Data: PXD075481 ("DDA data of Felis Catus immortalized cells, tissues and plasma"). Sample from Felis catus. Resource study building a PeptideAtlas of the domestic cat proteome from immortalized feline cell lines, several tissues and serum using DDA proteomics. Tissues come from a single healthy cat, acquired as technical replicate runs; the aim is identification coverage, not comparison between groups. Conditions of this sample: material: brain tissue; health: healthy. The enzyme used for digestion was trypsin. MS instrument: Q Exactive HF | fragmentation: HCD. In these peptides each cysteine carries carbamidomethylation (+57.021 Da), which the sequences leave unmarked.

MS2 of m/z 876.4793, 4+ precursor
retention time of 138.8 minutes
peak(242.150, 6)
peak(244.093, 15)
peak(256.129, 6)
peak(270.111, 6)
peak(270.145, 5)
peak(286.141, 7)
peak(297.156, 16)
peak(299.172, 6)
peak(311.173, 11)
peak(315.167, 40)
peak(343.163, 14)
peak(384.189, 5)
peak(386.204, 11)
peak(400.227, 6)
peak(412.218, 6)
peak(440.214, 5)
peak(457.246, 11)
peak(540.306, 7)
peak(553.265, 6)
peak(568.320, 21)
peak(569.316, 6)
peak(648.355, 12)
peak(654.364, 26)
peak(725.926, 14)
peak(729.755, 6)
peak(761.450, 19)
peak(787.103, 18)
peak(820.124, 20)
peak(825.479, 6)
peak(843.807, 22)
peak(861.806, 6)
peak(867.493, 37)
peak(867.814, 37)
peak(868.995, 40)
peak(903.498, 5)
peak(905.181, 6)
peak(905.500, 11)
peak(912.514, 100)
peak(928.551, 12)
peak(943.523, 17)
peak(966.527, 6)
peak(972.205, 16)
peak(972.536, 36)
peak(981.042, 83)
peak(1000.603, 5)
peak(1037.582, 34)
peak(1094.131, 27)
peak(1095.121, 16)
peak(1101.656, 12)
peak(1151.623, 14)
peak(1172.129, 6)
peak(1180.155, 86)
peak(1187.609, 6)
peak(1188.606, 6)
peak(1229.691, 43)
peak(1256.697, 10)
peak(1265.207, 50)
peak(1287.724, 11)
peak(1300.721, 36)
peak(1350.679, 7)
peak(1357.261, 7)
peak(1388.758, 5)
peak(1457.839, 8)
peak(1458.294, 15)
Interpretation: LNSSSVSNLAAVGDLLHSSQASLTAALGLRPAPAGR with an M+1 precursor (0.45); else LNSSSVSN[Deamidated]LAAVGDLLHSSQASLTAALGLRPAPAGR (0.40)
Either deamidation, or the instrument picked a heavier isotope.
From protein: Synaptic Ras GTPase activating protein 1 (SYNGAP1, A0ABI8AE44)
Residues: 856-891
Protein's organism: Felis catus
Peak labels under the best match:
m/z 400.227: y4
m/z 568.320: y6
m/z 242.150: y7^3+
m/z 725.926: y15^2+
m/z 761.450: y16^2+
m/z 825.479: y17^2+
m/z 868.995: y18^2+
m/z 912.514: y19^2+
m/z 981.042: y20^2+
m/z 654.364: y20^3+
m/z 1037.582: y21^2+
m/z 1094.131: y22^2+
m/z 729.755: y22^3+
m/z 1180.155: y24^2+
m/z 787.103: y24^3+
m/z 1229.691: y25^2+
m/z 820.124: y25^3+
m/z 1265.207: y26^2+
m/z 843.807: y26^3+
m/z 1300.721: y27^2+
m/z 867.493: y27^3+
m/z 1357.261: y28^2+
m/z 905.181: y28^3+
m/z 972.205: y30^3+
m/z 315.167: b3
m/z 903.498: y19-H2O^2+
m/z 972.536: y20-NH3^2+
m/z 1256.697: y26-NH3^2+
m/z 297.156: b3-H2O
m/z 384.189: b4-H2O
m/z 286.141: internal-GDL
m/z 299.172: internal-NLA
m/z 343.163: internal-AVGD
m/z 386.204: internal-SNLA